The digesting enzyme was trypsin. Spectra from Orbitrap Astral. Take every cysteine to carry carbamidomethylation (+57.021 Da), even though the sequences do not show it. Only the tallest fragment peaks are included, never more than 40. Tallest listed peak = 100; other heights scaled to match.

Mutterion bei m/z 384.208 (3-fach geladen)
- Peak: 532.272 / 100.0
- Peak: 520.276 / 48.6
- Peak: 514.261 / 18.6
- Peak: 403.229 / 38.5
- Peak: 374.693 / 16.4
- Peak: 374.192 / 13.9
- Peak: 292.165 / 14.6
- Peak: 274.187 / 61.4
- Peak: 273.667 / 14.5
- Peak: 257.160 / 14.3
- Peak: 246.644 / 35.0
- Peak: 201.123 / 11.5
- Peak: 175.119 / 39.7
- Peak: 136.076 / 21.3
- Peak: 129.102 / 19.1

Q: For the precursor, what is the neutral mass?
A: First m/z − 1.00728, then × 3: 1149.602 Da.

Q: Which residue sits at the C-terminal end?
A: It is arginine (R).

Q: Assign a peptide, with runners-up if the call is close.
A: YKEVVEEVR
Estimated probability: 99%

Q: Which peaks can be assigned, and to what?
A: 175.119 is y1, 274.187 is y2, 403.229 is y3, 532.272 is y4, 292.165 is b2, 520.276 is b4, 374.693 is b6 2+, 257.160 is y2-NH3, 514.261 is y4-H2O, 136.076 is Imm-Y

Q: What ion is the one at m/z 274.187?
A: Identity of m/z 274.187: y2 - the last 2 residues (VR), charge 1+.

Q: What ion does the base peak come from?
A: Assignment for m/z 532.272: y4, i.e. the last 4 residues (EEVR), charge 1+.